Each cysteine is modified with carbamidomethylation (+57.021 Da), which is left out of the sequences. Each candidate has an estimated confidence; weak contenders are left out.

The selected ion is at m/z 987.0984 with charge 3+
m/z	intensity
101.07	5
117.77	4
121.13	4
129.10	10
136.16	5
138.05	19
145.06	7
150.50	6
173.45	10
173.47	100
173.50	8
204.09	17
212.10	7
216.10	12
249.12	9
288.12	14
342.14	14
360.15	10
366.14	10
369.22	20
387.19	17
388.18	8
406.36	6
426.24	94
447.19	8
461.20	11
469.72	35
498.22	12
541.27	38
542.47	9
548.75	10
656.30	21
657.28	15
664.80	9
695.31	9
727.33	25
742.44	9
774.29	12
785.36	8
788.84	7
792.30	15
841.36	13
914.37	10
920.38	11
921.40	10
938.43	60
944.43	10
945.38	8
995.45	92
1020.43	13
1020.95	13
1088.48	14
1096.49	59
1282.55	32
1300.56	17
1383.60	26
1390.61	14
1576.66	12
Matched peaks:
y3 +PPR 369.22
y4 +G 426.24
y5 +N(deam) 541.27
y6 +D 656.30
y7 +A 727.33
y8 +N 841.36
y9 +P 938.43
y9++ 469.72
y10 +G 995.45
y10++ 498.22
y11 +T 1096.49
y11++ 548.75
y13 +GE 1282.55
y14 +T 1383.60
y22++ 1020.43
y27++ 1300.56
b2 +SG 145.06
b4 +SQ 360.15
b8 792.30
b9 +K 920.38
b11 +PA 1088.48
b15 1390.61
b17 +GE 1576.66
b17++ 788.84
y9-NH3 921.40
y9-NH3++ 461.20
b4-H2O 342.14
b8-H2O 774.29
internal PN 212.10
internal SQ 216.10
internal GET 288.12
internal EEK 387.19
immonium Q 101.07
Top candidate: SGSQSSEEKPASGASGETGETGPNADN(deam)GPPR - 0.99
Mods: deamidation on N27 | Elemental formula: C116H183N37O54 | Error: +0.8 ppm | Share of listed intensity explained: 70% | Bonds covered: 17 of 30 | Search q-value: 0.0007 | From protein: Chromosomal D1-like protein (ROHU_010679, A0A498LPJ1) | Location: 245-275 | Measured neutral mass: 2958.273 Da

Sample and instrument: Organism(s): Labeo rohita. The digestion used trypsin. Acquisition details: instrument Orbitrap Fusion, fragmentation HCD.